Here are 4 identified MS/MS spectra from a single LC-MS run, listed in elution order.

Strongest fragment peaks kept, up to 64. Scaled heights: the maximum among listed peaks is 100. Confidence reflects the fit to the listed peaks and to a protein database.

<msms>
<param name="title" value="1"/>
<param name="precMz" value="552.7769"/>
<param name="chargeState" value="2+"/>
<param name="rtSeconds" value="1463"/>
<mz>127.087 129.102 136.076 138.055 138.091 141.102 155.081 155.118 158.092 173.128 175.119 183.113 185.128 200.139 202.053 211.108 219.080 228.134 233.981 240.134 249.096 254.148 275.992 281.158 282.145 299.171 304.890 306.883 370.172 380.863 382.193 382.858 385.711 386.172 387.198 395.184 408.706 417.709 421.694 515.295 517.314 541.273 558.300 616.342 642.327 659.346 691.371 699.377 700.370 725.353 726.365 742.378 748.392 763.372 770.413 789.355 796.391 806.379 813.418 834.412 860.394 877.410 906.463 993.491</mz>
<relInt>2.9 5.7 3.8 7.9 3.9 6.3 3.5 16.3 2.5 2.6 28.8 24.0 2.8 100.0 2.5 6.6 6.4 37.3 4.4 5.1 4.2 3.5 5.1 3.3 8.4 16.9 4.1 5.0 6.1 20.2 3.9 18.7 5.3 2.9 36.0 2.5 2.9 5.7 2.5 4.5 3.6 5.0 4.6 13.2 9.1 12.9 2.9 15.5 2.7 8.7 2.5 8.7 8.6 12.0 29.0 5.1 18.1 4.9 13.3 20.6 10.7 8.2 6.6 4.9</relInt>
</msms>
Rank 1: NLAM(+15.99)TK(+43.01)PDR, probability 0.90
Bonds covered: 6 of 8
Organism: Salpingoeca rosetta
Identified fragments:
y1-NH3: 158.092
y1: 175.119
internal-LA: 185.128
a2: 200.139
b2-NH3: 211.108
internal-AM(+15.99): 219.080
b2: 228.134
b3-H2O: 281.158
b3-NH3: 282.145
b3: 299.171
y3-NH3: 370.172
y3: 387.198
y6-NH3^2+: 395.184
y4-NH3: 541.273
y4: 558.300
y5-NH3: 642.327
y5: 659.346
y6-NH3: 789.355
y6: 806.379
y7-CH4SO: 813.418
y7-NH3: 860.394

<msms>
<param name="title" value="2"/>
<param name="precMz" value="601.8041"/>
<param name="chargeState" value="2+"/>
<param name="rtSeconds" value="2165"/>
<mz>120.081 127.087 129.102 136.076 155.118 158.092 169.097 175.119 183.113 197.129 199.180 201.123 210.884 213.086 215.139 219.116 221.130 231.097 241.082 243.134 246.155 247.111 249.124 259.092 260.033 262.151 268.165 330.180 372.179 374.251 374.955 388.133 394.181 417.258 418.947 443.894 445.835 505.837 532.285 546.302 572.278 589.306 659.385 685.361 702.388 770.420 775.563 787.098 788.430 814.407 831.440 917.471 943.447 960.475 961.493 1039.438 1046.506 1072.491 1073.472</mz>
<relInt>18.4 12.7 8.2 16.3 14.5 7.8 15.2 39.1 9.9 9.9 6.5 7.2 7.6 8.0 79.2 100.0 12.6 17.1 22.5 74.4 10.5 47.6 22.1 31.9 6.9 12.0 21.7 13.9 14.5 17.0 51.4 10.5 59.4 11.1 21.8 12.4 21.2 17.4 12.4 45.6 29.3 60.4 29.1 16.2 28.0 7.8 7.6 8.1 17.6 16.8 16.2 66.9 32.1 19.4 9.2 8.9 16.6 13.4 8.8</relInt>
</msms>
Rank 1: IEEELGDK(+43.01)AR, probability 0.90
Bonds covered: 8 of 9
Organism: Salpingoeca rosetta
Identified fragments:
y1-NH3: 158.092
y1: 175.119
a2: 215.139
b2: 243.134
y2: 246.155
b3: 372.179
internal-EEE: 388.133
y3: 417.258
y4: 532.285
y5-NH3: 572.278
y5: 589.306
y6-NH3: 685.361
y6: 702.388
y7-NH3: 814.407
y7: 831.440
y8-NH3: 943.447
y8: 960.475
y9-NH3: 1072.491

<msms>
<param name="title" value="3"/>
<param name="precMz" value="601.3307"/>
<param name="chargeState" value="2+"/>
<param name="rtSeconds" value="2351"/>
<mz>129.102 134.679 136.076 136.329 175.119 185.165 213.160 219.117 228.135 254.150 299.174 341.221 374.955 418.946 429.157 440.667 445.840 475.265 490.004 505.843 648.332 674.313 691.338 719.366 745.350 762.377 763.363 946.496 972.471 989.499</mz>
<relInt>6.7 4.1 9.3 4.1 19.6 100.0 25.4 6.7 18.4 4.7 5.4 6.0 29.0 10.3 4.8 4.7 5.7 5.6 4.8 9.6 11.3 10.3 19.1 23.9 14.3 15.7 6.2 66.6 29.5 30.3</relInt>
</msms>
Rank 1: LVGGLASEK(+43.01)ER, probability 0.90
Bonds covered: 5 of 10
Organism: Salpingoeca rosetta
Identified fragments:
y1: 175.119
a2: 185.165
b2: 213.160
internal-GGL: 228.135
internal-GGLA: 299.174
y3: 475.265
y5-NH3: 674.313
y5: 691.338
y6-NH3: 745.350
y6: 762.377
y9-NH3: 972.471
y9: 989.499

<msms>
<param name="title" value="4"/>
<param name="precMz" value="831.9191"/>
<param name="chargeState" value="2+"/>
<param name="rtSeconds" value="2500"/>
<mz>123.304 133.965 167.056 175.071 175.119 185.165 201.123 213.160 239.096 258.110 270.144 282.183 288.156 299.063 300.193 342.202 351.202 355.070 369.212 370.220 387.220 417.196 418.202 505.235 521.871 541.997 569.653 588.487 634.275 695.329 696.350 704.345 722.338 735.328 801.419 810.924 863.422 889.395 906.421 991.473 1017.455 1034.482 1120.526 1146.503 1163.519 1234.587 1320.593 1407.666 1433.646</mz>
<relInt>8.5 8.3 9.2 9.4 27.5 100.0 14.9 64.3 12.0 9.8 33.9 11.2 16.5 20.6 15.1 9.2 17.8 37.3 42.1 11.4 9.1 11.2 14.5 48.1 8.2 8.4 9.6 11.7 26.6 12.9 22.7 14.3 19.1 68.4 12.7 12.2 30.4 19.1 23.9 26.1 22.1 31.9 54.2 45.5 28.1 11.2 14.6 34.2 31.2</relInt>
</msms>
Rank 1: VISSIEQK(+43.01)TESNER, probability 0.90
Bonds covered: 11 of 13
Organism: Salpingoeca rosetta
Identified fragments:
internal-SS: 175.071
y1: 175.119
a2: 185.165
internal-IS: 201.123
b2: 213.160
internal-ISS-H2O: 270.144
b3-H2O: 282.183
internal-ISS: 288.156
b3: 300.193
b4-H2O: 369.212
b4: 387.220
internal-SSIE: 417.196
y3: 418.202
y4: 505.235
y5: 634.275
y6: 735.328
y7-NH3: 889.395
y7: 906.421
y8-NH3: 1017.455
y8: 1034.482
y9-NH3: 1146.503
y9: 1163.519
y12-NH3: 1433.646

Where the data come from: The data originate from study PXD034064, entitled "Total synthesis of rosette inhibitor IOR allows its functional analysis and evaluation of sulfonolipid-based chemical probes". Digested with trypsin.